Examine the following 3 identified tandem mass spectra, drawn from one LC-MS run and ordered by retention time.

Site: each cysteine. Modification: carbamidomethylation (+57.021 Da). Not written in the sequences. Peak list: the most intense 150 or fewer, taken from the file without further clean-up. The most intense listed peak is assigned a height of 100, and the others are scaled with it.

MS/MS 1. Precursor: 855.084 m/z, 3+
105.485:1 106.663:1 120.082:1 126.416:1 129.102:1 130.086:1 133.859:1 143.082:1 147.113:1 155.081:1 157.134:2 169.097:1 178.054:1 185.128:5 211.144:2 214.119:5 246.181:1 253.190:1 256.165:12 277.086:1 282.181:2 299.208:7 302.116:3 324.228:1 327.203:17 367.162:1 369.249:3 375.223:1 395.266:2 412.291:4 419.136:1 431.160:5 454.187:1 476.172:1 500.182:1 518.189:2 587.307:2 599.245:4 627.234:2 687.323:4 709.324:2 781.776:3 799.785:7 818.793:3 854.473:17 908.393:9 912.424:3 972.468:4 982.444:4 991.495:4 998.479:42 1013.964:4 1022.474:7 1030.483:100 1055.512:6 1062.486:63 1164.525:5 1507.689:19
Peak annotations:
y1-H2O+ 129.102
y1-NH3+ 130.086
internal AA 143.082
y1+ 147.113
internal PG 155.081
a2+ 157.134
b2+ 185.128
internal LP 211.144
internal AAA 214.119
y2+ 246.181
b3+ 256.165
internal M(ox)E 277.086
internal ALP 282.181
a4+ 299.208
internal PGM(ox) 302.116
b4+ 327.203
y3+ 375.223
internal PGM(ox)E 431.160
internal PGM(ox)ES 518.189
y5-CH4SO+ 587.307
y7+ 908.393
y8-CH4SO+ 972.468
y17++ 1013.964
b19++ 1030.483
y18++ 1062.486
y12+ 1507.689
Match: IAAALPGM(ox)ESVTQNKQEQM(ox)EEVK
How sure: high, 90%
Calculated monoisotopic mass: 2562.2306 Da
Intensity explained: 67%
Protein match: Uncharacterized protein (CHLRE_01g047550v5, A8HN42)
Protein's organism: Chlamydomonas reinhardtii
Neutral mass: 2562.230 Da

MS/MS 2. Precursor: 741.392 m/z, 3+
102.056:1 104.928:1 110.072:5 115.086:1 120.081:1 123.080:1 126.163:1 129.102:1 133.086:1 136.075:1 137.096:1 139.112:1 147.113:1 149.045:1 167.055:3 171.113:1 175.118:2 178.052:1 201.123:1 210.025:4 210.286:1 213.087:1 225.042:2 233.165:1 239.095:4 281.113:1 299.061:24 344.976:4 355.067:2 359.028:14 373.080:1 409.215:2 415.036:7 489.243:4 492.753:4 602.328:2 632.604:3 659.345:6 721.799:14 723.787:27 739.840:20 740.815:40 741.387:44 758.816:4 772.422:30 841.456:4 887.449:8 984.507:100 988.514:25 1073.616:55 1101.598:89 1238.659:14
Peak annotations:
imm E 102.056
imm H 110.072
imm F 120.081
internal GL 171.113
y1+ 175.118
internal PD 213.087
y5+ 489.243
y10++ 492.753
y6+ 602.328
y7+ 659.345
p+++ 741.387
y8+ 772.422
b9+ 841.456
y9+ 887.449
y10+ 984.507
b10+ 988.514
b11+ 1101.598
b12+ 1238.659
Match: (ac)-ASGSGLRVAFIHPDLGLGGAER
How sure: high, 90%
Calculated monoisotopic mass: 2221.1604 Da
Intensity explained: 59%
Protein match: Alpha-1,3/1,6-mannosyltransferase ALG2 (CHLRE_02g095147v5, A0A2K3E1V4)
Protein's organism: Chlamydomonas reinhardtii
Neutral mass: 2221.154 Da

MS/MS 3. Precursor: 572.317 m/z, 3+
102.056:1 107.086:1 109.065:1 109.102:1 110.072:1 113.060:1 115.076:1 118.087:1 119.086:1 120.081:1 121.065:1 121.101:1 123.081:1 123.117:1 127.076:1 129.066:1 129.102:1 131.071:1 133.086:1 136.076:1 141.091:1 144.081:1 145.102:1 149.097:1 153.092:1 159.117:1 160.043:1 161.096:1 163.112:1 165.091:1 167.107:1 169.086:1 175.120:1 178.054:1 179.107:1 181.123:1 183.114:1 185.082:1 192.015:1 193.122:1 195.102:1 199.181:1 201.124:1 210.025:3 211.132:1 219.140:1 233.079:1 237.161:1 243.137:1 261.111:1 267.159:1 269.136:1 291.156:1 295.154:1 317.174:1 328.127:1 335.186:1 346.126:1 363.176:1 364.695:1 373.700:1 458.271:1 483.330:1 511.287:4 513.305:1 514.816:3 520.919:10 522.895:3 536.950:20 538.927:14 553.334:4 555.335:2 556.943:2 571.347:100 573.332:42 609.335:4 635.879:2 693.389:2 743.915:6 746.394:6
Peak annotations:
a1+ 102.056
y1+ 175.120
a2+ 201.124
y8++ 458.271
y9++ 514.816
y11++ 635.879
y12++ 693.389
y13++ 743.915
Match: EVTDELLATLEAVRR
How sure: high, 90%
Calculated monoisotopic mass: 1713.9261 Da
Intensity explained: 6%
Protein match: AB hydrolase-1 domain-containing protein (CHLRE_11g481250v5, A0A2K3D8Q3)
Protein's organism: Chlamydomonas reinhardtii
Neutral mass: 1713.929 Da

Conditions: Species sampled: Chlamydomonas reinhardtii. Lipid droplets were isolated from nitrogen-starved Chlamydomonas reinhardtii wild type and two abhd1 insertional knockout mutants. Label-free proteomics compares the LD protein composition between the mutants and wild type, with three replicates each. Conditions of this sample: material: isolated lipid droplets; treatment: nitrogen starvation; genotype: wild type. Digestion enzyme: trypsin. Measured on Q Exactive HF.